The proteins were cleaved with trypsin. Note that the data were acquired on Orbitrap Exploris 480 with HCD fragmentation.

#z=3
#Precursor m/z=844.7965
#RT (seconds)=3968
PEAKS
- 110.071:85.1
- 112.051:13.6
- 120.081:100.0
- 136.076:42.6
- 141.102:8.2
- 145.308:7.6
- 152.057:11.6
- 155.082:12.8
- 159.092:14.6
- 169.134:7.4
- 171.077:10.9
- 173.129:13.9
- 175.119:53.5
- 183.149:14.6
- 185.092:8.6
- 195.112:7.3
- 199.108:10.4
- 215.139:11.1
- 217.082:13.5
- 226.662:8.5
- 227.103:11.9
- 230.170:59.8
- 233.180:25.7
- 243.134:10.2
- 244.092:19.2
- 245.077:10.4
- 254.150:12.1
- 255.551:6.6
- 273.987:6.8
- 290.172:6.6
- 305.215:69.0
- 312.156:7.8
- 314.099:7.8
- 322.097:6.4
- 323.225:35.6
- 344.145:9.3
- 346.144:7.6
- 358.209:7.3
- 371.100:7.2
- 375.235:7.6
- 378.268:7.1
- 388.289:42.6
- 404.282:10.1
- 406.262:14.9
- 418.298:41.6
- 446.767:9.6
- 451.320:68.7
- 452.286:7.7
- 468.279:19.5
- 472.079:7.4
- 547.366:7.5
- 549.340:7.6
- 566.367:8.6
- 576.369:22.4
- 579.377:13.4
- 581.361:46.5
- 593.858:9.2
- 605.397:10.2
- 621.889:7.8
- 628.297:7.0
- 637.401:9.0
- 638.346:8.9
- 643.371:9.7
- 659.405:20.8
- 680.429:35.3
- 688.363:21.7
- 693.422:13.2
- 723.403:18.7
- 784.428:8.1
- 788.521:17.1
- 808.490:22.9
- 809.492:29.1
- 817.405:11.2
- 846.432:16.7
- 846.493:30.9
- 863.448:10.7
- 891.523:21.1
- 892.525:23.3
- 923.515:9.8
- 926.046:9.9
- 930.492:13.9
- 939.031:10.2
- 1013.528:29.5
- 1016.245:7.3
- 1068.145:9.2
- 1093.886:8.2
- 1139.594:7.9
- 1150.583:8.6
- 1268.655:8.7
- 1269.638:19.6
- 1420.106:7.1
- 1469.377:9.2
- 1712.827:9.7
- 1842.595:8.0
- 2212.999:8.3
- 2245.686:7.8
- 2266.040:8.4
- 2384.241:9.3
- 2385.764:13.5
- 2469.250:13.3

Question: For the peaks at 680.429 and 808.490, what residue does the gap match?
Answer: With a residue mass of 128.059, glutamine (Q) matches the gap of 128.061.

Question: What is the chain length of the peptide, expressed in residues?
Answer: Peptide length = 17 residues.

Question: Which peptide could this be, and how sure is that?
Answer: [+304.2071]-YLVQDTDEFILPTGANK[+304.2071]
Conf.: confident
Next best: none found

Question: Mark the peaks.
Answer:
120.081	immonium F
136.076	immonium Y
305.215	tag ion
451.320	y1
468.279	b1
581.361	b2
680.429	b3
693.422	y4
808.490	b4
891.523	y6
892.525	y6 isotope
923.515	b5
1139.594	b7

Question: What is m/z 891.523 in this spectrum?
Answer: m/z 891.523, ion y6, the last 6 residues (PTGANK), charge 1+.